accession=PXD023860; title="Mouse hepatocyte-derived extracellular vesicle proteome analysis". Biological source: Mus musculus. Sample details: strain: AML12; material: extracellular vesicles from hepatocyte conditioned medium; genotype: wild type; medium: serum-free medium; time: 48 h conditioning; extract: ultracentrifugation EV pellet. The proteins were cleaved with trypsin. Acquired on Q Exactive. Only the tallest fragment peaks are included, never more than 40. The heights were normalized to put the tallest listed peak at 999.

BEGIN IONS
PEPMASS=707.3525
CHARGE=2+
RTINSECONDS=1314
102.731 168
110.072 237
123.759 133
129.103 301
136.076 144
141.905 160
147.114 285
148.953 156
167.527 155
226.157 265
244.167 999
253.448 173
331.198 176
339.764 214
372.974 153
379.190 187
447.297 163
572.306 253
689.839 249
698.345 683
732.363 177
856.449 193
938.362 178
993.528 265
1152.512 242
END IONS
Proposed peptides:
1. EGAYHRQPGSSPK: 99%
Mods: none | Elemental formula: C60H92N20O20 | Calculated mass: 1412.6797 Da | Share of listed intensity explained: 57% | Backbone bonds with an ion: 5 of 12 | Protein: Tsukushi (Tsku, Q8CBR6) | Order not shown by the fragments: E1-Y4, H5-Q7, P8-S10
Identified fragments: immonium H (110.072) | y1-H2O (129.103) | immonium Y (136.076) | y1 (147.114) | y2-H2O (226.157) | y2 (244.167) | y3 (331.198) | y6 (572.306) | precursor-H2O++ (698.345) | y9 (993.528)